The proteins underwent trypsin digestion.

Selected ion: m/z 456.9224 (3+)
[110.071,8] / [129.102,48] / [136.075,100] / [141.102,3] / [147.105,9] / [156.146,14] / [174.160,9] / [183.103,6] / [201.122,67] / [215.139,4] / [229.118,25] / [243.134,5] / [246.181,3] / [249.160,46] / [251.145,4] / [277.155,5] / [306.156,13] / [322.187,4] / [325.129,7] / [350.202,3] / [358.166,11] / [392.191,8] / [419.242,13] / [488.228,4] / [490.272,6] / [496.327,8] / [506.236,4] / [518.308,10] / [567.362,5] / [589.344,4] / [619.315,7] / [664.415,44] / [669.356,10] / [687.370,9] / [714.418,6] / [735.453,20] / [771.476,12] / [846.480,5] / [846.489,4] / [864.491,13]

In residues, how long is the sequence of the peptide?
Length: 12 residues.

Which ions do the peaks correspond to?
y2 +VK = 246.181, y4 +HI = 496.327, y5 +A = 567.362, y6 +P = 664.415, y7 +A = 735.453, y8 +E = 864.491, b2 +YI = 277.155, y1-H2O = 129.102, y8-H2O = 846.480, a2 = 249.160, internal ID-CO = 201.122, internal LE-CO = 215.139, internal ID = 229.118, internal LE = 243.134, internal PAH = 306.156, internal AHI = 322.187, internal PAHI = 419.242, internal PAHIV = 518.308, immonium H = 110.071, immonium Y = 136.075

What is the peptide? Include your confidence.
YIDLEAPAHIVK (confident, 99%)

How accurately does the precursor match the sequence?
Theoretical m/z = 456.9222, thus error = +0.3 ppm.

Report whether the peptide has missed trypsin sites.
There are none.